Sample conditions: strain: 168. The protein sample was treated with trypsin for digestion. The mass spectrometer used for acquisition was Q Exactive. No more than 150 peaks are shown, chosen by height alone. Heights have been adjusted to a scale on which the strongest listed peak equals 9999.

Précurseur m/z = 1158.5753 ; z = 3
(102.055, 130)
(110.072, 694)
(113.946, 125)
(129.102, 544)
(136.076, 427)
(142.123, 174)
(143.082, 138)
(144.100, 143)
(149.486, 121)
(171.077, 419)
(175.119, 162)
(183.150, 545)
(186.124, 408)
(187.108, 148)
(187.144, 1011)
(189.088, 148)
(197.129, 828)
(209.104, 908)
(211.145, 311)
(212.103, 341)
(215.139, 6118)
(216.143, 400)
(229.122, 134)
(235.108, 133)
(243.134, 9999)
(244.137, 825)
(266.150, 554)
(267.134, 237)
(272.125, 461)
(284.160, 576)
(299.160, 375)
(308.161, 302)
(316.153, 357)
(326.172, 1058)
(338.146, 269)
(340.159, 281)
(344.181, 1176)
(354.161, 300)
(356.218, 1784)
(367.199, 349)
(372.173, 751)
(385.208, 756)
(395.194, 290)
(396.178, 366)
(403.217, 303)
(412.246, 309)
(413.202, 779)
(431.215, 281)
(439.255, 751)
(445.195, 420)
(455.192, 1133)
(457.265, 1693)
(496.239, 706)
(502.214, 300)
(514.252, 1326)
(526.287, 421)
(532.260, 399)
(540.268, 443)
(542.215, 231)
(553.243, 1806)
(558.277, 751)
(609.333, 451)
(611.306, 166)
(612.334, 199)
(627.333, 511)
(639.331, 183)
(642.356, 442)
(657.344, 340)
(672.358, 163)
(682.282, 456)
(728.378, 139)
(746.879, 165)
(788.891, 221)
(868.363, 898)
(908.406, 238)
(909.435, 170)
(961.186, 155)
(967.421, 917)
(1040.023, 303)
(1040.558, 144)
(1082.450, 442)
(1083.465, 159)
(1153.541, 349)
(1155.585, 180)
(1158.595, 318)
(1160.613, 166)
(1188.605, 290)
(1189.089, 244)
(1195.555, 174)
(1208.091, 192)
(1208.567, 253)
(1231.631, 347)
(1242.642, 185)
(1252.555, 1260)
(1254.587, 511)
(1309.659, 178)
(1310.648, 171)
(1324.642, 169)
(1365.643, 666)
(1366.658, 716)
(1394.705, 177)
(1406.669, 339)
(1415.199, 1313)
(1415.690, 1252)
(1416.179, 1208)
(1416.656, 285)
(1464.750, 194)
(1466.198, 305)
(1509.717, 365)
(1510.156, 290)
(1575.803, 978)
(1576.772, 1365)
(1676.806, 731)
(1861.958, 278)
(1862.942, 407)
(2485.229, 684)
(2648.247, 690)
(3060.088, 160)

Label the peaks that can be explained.
553.243: y(4), 682.282: y(5), 868.363: y(6), 967.421: y(7), 1082.450: y(8), 1195.555: y(9), 1252.555: y(10), 1365.643: y(11), 1575.803: y(13), 1676.806: y(14), 1861.958: y(16), 1309.659: y(23)²⁺, 1366.658: y(24)²⁺, 1415.199: y(25)²⁺, 243.134: b(2), 356.218: b(3), 457.265: b(4), 1406.669: y(25)-NH3²⁺, 439.255: b(4)-H2O, 526.287: b(5)-H2O, 627.333: b(6)-H2O, 215.139: a(2), 171.077: internal TS-H2O, 183.150: internal PL-CO, 186.124: internal GK, 189.088: internal TS, 209.104: internal HA, 211.145: internal PL, 212.103: internal PN, 235.108: internal AY, 326.172: internal EIT-H2O, 338.146: internal EHA, 340.159: internal PNQ, 344.181: internal EIT, 385.208: internal SPLS, 403.217: internal ITST, 413.202: internal DSPL, 431.215: internal EITS, 612.334: internal PLSEGK, 102.055: immonium E, 110.072: immonium H, 136.076: immonium Y, 216.143: a(2) 13C, 244.137: b(2) 13C, 1415.690: y(25)²⁺ 13C

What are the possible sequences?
{"LEITSTPNQDSPLSEGKTPILGLDVWEHAYY": 0.99}

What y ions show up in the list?
y4, y5, y6, y7, y8, y9, y10, y11, y13, y14, y16, y23, y24 and y25.

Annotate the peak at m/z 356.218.
Ion: b(3). m/z: 356.218. Corresponds to the first 3 residues (LEI), charge 1+.

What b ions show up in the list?
b2, b3 and b4.